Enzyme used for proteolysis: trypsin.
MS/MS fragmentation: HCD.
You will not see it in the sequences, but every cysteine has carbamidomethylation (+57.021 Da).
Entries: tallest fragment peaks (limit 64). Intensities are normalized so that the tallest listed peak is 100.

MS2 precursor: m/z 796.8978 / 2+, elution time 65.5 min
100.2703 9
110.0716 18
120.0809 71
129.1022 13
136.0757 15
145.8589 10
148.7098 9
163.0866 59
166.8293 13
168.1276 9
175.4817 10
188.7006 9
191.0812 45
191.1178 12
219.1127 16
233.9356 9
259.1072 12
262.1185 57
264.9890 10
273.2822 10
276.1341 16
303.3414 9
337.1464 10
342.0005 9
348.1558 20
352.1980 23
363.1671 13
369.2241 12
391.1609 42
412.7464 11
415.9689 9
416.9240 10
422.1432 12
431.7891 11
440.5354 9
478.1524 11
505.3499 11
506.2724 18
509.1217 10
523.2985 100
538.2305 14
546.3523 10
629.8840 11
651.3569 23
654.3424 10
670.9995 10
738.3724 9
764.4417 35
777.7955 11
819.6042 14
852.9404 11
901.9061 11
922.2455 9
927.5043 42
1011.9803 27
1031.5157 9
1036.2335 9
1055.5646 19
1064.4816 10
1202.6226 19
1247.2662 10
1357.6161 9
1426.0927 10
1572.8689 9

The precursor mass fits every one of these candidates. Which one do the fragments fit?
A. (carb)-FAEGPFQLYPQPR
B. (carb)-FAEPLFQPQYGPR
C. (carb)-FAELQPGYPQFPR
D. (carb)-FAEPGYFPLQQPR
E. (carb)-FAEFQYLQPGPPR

Answer: E

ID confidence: 99%
Interpreted peaks:
mz,ion
120.0809,immonium F
136.0757,immonium Y
163.0866,a1
191.0812,b1
262.1185,b2
276.1341,int FQ
348.1558,int AEF
352.1980,y3-NH3
363.1671,a3
369.2241,y3
391.1609,b3
506.2724,y5-NH3
523.2985,y5
538.2305,b4
651.3569,y6
764.4417,y7
927.5043,y8
1055.5646,y9
1202.6226,y10